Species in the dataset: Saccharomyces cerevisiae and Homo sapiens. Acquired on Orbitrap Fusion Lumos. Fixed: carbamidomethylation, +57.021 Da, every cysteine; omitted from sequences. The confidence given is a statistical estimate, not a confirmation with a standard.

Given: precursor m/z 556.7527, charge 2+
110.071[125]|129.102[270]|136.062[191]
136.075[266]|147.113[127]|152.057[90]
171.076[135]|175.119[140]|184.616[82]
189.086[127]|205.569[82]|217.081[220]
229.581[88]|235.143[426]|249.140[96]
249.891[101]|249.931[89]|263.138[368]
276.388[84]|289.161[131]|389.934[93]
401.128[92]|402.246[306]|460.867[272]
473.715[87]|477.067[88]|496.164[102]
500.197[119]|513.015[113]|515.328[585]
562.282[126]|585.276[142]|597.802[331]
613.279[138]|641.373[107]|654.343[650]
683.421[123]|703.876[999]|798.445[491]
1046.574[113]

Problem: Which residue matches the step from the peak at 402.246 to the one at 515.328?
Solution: The interval measures 113.082 and matches leucine or isoleucine (L/I), residue mass 113.084.

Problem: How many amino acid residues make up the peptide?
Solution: Residues: 9.

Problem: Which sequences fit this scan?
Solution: TDDS[Phospho]VLLNR (confidence 99%)

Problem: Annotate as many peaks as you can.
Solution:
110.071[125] ?|129.102[270] ?|136.062[191] ?
136.075[266] ?|147.113[127] ?|152.057[90] ?
171.076[135] ?|175.119[140] y1|184.616[82] ?
189.086[127] a2|205.569[82] ?|217.081[220] b2
229.581[88] ?|235.143[426] ?|249.140[96] ?
249.891[101] ?|249.931[89] ?|263.138[368] ?
276.388[84] ?|289.161[131] y2|389.934[93] ?
401.128[92] b4-H3PO4|402.246[306] y3|460.867[272] ?
473.715[87] ?|477.067[88] ?|496.164[102] ?
500.197[119] b5-H3PO4|513.015[113] ?|515.328[585] y4
562.282[126] ?|585.276[142] ?|597.802[331] ?
613.279[138] b6-H3PO4|641.373[107] ?|654.343[650] ?
683.421[123] y6-H3PO4|703.876[999] ?|798.445[491] y7-H3PO4
1046.574[113] ?

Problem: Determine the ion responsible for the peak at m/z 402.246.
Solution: The ion y3 gives the peak at m/z 402.246; it corresponds to the last 3 residues (LNR), charge 1+.